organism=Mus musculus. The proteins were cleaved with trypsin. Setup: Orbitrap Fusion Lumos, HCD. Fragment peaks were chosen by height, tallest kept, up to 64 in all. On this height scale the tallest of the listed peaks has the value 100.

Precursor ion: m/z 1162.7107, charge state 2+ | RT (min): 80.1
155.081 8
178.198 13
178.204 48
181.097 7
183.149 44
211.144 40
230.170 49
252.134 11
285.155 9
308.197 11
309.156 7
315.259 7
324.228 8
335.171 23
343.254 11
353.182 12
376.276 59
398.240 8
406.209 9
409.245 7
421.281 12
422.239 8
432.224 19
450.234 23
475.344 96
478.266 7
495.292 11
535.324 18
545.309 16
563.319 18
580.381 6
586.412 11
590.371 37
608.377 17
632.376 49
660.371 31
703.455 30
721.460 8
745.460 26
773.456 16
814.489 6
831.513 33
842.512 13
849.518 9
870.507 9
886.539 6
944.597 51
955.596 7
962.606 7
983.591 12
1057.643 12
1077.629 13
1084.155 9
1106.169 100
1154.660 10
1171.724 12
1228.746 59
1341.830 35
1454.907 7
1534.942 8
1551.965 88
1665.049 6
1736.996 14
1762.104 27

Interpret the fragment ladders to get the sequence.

Precursor m/z 1162.7107, charge 2+, neutral mass 2323.407 Da.

The y ions, taken from the C-terminus, build up from water plus a proton (19.018):
y1 376.276: +357.258 = K(+229.16)
y2 475.344: +99.068 = V
y3 590.371: +115.027 = D
y4 703.455: +113.084 = L/I
y5 831.513: +128.058 = Q
y6 944.597: +113.084 = L/I
y8 1171.724: +227.127 = a gap, perhaps A + R, or L/I + N, or Q + V
y9 1228.746: +57.022 = G
y10 1341.830: +113.084 = L/I
y11 1454.907: +113.077 = L/I
y12 1551.965: +97.058 = P
y13 1665.049: +113.084 = L/I
y14 1762.104: +97.055 = P
Between the last y ion and the whole peptide (MH+): 562.31 = unidentified residues

b ladder, starting at 1.007 for a proton, read from the N-terminus:
b2 211.144: +210.137 = a gap, perhaps L/I + P
b3 308.197: +97.053 = P
b ion 563.319: +255.122 = unidentified residues
b ion 660.371: +97.052 = P
b ion 773.456: +113.085 = L/I
b ion 870.507: +97.051 = P
b ion 983.591: +113.084 = L/I

Sequence with mass gaps: <210.137>P<255.122>PLPLLG<227.127>LQLDVK[+229.1629]. Mass does not tell L from I, so L stands for either.

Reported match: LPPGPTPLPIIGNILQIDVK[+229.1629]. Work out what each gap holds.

210.137 Da is LP, whose residues add up to 210.137.
255.122 Da is GPT, whose residues add up to 255.122.
227.127 Da is NI, whose residues add up to 227.127.
The whole peptide comes to 2323.408 Da, against 2323.407 measured.

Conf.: 0.99
Peak labels: 155.08 [PG internal]; 183.15 [a2]; 211.14 [b2]; 230.17 [whole tag]; 252.13 [PPG internal]; 285.16 [IGN internal]; 308.20 [b3]; 324.23 [LPI internal]; 353.18 [PGPT internal]; 376.28 [y1]; 398.24 [IIGN internal]; 409.25 [PTPL internal]; 421.28 [PLPI internal]; 450.23 [PPGPT internal]; 475.34 [y2]; 495.29 [PIIGN internal]; 535.32 [a6]; 545.31 [b6-18]; 563.32 [b6]; 590.37 [y3]; 608.38 [PIIGNI internal]; 632.38 [a7]; 660.37 [b7]; 703.46 [y4]; 745.46 [a8]; 773.46 [b8]; 814.49 [y5-17]; 831.51 [y5]; 842.51 [a9]; 870.51 [b9]; 944.60 [y6]; 955.60 [a10]; 983.59 [b10]; 1057.64 [y18^2]; 1106.17 [y19^2]; 1171.72 [y8]; 1228.75 [y9]; 1341.83 [y10]; 1454.91 [y11]; 1534.94 [y12-17]; 1551.97 [y12]; 1665.05 [y13]; 1762.10 [y14]